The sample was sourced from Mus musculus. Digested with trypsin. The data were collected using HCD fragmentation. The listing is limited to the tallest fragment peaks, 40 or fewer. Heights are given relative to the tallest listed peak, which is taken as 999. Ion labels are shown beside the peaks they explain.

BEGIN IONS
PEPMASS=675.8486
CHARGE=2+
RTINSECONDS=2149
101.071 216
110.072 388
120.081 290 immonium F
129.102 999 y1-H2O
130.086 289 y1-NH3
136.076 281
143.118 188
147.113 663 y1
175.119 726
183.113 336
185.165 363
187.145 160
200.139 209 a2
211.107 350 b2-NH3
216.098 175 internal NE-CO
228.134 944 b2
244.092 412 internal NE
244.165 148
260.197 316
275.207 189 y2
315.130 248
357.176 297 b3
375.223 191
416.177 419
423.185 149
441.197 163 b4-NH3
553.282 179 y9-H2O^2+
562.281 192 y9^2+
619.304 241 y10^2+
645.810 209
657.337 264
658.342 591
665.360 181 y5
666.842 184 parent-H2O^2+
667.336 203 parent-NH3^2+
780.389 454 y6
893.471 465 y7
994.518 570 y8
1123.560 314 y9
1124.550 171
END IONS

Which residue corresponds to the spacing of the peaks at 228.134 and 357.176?
The step is 129.042; glutamate (E) has residue mass 129.043 and matches it.

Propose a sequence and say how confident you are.
LNETLDENFKK (confidence 99%)